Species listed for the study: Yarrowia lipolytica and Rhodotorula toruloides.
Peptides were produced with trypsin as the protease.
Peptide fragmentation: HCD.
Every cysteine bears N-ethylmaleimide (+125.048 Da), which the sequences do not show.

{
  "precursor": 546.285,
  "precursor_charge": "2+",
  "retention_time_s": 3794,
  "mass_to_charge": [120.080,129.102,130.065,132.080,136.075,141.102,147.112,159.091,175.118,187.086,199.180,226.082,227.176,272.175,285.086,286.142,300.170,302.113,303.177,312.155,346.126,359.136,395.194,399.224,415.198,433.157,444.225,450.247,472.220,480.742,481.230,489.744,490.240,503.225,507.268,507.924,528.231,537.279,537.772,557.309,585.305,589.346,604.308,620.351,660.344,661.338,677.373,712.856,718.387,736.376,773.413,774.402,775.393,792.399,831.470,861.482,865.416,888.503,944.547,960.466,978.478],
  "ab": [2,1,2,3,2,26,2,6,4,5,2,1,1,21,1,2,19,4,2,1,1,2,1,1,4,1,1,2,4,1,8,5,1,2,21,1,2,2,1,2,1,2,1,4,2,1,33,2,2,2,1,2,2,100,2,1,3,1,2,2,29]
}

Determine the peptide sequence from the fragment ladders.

A precursor at m/z 546.285 with charge 2+ means a neutral mass of 1090.555 Da.

y-ion series, C-terminus onward, starting at 19.018 (water plus a proton):
y1 175.118: +156.100 = R
y2 303.177: +128.059 = Q
y3 450.247: +147.070 = F
y4 507.268: +57.021 = G
y5 620.351: +113.083 = L/I
y6 677.373: +57.022 = G
y7 792.399: +115.026 = D
y8 978.478: +186.079 = W
End of the y ladder to MH+: 113.08 = L/I

Take a proton (1.007) as the start and read the b series from the N-terminus:
b2 300.170: +299.163 = possibly L/I + W (order not shown)
b3 415.198: +115.028 = D
b4 472.220: +57.022 = G
b5 585.305: +113.085 = L/I

The matched sequence, IWDGLGFQR, has a theoretical mass of 1090.556 Da. Telling L from I takes more than these masses.

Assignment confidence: high
Annotated peaks:
- y1, 175.12
- y2, 303.18
- y3, 450.25
- y4, 507.27
- y5, 620.35
- y6, 677.37
- y7, 792.40
- y8, 978.48
- y8(2+), 489.74
- b2, 300.17
- b3, 415.20
- b4, 472.22
- b5, 585.31
- y4-NH3, 490.24
- y6-NH3, 660.34
- y8-H2O, 960.47
- y8-H2O(2+), 480.74
- y8-NH3(2+), 481.23
- a2, 272.18
- a4, 444.23
- a5, 557.31
- precursor-H2O(2+), 537.28
- precursor-NH3(2+), 537.77
- DGL internal, 286.14
- WD internal, 302.11
- WDG internal, 359.14
- imm. F, 120.08
- imm. W, 159.09